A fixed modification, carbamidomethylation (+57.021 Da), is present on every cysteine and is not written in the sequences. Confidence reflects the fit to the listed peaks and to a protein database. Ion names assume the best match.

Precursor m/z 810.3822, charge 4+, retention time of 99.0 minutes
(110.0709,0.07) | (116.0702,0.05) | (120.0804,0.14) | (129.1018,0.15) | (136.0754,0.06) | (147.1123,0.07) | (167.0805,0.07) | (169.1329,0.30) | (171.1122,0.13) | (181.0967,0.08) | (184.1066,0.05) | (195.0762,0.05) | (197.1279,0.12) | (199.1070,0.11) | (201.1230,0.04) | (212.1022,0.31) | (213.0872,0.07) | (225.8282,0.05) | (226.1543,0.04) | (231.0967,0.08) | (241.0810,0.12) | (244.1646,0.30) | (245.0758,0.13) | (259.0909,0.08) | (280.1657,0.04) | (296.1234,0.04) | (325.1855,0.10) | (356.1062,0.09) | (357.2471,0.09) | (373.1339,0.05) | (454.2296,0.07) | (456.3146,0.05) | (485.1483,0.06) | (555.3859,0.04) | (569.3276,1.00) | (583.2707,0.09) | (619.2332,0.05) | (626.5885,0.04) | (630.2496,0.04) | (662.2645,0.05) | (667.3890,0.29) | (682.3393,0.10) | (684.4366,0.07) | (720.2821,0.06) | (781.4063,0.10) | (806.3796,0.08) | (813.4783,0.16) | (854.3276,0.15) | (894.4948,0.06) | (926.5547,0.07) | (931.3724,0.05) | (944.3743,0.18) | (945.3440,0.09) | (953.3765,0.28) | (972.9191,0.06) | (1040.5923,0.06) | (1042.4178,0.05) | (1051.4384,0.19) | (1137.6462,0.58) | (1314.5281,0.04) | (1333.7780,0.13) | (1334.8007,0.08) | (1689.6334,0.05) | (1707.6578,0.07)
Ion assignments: 147.1123 y1 +K, 244.1646 y2 +P, 357.2471 y3 +L, 456.3146 y4 +V, 555.3859 y5 +V, 684.4366 y6 +E, 813.4783 y7 +E, 926.5547 y8 +I, 1040.5923 y9 +N, 1137.6462 y10 +P, 569.3276 y10^2+, 1333.7780 y12 +PV, 667.3890 y12^2+, 259.0909 b2 +EE, 1707.6578 b14, 854.3276 b14^2+, 953.3765 b16^2+ +PT, 1051.4384 b18^2+ +PV, 129.1018 y1-H2O, 226.1543 y2-H2O, 241.0810 b2-H2O, 356.1062 b3-H2O, 485.1483 b4-H2O, 1314.5281 b11-H2O, 1689.6334 b14-H2O, 944.3743 b16-H2O^2+, 1042.4178 b18-H2O^2+, 231.0967 a2, 169.1329 int PV-CO, 171.1122 int PT-CO, 181.0967 int PT-H2O, 184.1066 int PN-CO, 197.1279 int PV, 199.1070 int PT, 212.1022 int PN, 213.0872 int DP, 245.0758 int ED, 325.1855 int PNI, 373.1339 int DEQ, 454.2296 int PNIE, 583.2707 int PNIEE, 682.3393 int PNIEEV
Best match: EEDEQEDLTKDMEDPTPVPNIEEVVLPK (0.90)
Molecular formula: C138H220N32O55S | Mass error: -3.9 ppm | Bond coverage: 13 of 27 | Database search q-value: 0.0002 | From protein: SWI/SNF complex subunit SMARCC1 (SMARCC1, Q92922) | Position in protein: 360-387 | Taxon: Homo sapiens | Stretches of unproven order: D3-D14, P15-T16, P17-V18

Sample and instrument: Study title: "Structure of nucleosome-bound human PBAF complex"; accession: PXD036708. The sample was sourced from Homo sapiens. Experimental condition: strain: Expi293F; material: purified recombinant PBAF complex bound to acetylated nucleosome; treatment: DSS cross-linking with ADP-BeF3. Enzymatic digestion was performed using trypsin. Spectra were recorded on Q Exactive using HCD fragmentation.